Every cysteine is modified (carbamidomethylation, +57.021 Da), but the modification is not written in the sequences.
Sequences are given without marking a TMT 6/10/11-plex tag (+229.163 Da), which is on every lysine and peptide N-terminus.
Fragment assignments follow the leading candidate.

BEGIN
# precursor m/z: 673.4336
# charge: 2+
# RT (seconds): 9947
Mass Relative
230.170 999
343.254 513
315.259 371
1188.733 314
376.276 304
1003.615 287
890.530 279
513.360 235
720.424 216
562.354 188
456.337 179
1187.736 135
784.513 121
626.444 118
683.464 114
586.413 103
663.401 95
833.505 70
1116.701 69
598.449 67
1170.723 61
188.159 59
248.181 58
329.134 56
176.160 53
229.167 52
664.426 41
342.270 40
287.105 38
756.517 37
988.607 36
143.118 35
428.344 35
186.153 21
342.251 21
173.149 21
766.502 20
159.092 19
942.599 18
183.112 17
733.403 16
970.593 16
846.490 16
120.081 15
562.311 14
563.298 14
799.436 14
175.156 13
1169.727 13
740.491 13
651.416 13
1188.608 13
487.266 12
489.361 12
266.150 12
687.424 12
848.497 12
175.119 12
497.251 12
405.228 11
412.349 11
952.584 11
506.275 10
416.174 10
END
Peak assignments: y1 +K = 376.276; y2 +W = 562.354; y3 +T = 663.401; y4 +G = 720.424; y5 +L = 833.505; y6 +G = 890.530; y7 +L = 1003.615; b1 +I = 343.254; b2 +L = 456.337; b3 +G = 513.360; b4 +L = 626.444; b5 +G = 683.464; b6 +T = 784.513; b7 +W = 970.593; b6-H2O = 766.502; b7-H2O = 952.584; a1 = 315.259; a2 = 428.344; a4 = 598.449; a6 = 756.517; a7 = 942.599; prec-H2O²⁺ = 664.426; imm(W) = 159.092; tag ion = 230.170
Possible identities: {"ILGLGTWK": "moderate", "LIGLGTWK": "very low"}
Observed mass: 1344.853 Da

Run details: Origin (species): Homo sapiens. The protease used was trypsin. Measured on Q Exactive (HCD).